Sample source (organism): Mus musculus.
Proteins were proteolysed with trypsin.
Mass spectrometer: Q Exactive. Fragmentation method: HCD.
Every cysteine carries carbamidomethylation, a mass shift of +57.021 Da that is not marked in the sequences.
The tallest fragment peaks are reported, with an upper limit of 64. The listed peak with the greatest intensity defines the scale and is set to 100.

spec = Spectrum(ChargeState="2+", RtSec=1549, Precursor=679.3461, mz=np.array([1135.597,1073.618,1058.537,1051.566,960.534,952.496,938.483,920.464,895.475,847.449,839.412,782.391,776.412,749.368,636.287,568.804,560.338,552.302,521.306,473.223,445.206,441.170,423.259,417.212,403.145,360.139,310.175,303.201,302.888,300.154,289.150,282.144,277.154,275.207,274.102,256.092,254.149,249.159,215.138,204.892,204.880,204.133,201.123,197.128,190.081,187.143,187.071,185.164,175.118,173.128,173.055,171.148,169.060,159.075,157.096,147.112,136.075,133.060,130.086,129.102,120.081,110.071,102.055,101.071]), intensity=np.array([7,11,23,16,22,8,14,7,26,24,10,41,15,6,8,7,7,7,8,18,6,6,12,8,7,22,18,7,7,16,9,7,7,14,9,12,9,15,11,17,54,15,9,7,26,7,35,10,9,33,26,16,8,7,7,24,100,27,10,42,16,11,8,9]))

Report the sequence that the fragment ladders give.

With a charge of 2+, the precursor at m/z 679.3461 amounts to 1356.678 Da as a neutral molecule.

Beginning at water plus a proton (19.018), read the y ions from the C-terminus:
y1 147.112: +128.094 = K
y2 310.175: +163.063 = Y
y3 423.259: +113.084 = L/I
y4 552.302: +129.043 = E
y6 782.391: +230.089 = a mass that would fit E + T, or M + V
y7 895.475: +113.084 = L/I
y8 1058.537: +163.062 = Y
Whole peptide (MH+) minus the last y ion: 299.15 = a mass that would fit L/I + W

Here is the b series, read from the N-terminus and starting from a proton (1.007):
b(n) 187.071: +186.064 = a mass that would fit W, or A + D, or E + G
b(n) 300.154: +113.083 = L/I

Combined: [gap 186.064]LYL[gap 230.089]ELYK. These steps give only the mass of each gap. I and L are not distinguished.

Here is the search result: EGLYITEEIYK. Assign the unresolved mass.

EG weighs 186.064, for the gap of 186.064.
TE weighs 230.090, for the gap of 230.089.
Calculated mass 1356.681 Da; observed 1356.678 Da.

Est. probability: 99%
Peak labels:
- 102.055: a(1)
- 129.102: y(1)-18
- 130.086: y(1)-17
- 136.075: immonium Y
- 147.112: y(1)
- 159.075: a(2)
- 169.060: b(2)-18
- 187.071: b(2)
- 282.144: b(3)-18
- 300.154: b(3)
- 310.175: y(2)
- 360.139: internal TEE
- 423.259: y(3)
- 445.206: b(4)-18
- 473.223: internal ITEE
- 552.302: y(4)
- 782.391: y(6)
- 895.475: y(7)
- 1058.537: y(8)